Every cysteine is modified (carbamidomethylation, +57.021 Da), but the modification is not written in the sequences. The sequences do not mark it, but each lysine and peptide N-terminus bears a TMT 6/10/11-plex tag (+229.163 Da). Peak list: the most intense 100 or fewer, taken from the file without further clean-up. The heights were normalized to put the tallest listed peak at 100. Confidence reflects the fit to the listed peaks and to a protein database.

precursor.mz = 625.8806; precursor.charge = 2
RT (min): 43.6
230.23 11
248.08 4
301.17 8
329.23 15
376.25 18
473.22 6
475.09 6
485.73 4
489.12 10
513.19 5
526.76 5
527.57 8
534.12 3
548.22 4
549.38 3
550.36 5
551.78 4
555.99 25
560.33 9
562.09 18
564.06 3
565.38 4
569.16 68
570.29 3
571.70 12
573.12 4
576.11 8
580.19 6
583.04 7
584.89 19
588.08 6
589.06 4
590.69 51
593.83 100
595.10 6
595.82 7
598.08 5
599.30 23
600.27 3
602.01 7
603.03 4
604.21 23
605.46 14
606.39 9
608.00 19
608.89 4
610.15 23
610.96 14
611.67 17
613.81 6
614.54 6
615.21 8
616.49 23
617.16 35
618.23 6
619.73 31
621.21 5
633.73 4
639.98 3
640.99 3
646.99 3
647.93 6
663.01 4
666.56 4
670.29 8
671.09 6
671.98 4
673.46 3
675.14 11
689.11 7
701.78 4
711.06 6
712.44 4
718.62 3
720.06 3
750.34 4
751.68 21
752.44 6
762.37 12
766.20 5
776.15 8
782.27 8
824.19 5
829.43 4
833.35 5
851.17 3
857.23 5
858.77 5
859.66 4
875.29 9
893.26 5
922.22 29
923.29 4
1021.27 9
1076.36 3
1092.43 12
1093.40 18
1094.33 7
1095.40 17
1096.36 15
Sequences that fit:
  VCSLSVK [high]
Modified residues: only the fixed ones
Calculated monoisotopic mass: 1249.7470 Da
Organism: Mus musculus
Precursor neutral mass: 1249.747 Da
Fragment annotation: a(1) 301.17, b(1) 329.23, y(1) 376.25, y(2) 475.09, b(2) 489.12, a(3) 548.22, y(3) 562.09, b(3) 576.11, prec-H2O(2+) 617.16, y(4) 675.14, y(5) 762.37, b(5) 776.15, b(6) 875.29, y(6) 922.22, y(6) isotope 923.29

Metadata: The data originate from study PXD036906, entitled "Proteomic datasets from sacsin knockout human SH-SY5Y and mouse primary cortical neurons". Sample species: Mus musculus. Proteins were subjected to digestion with trypsin. Peptide fragmentation: CID. Fragments were measured at unit resolution, so match them within 0.5 m/z.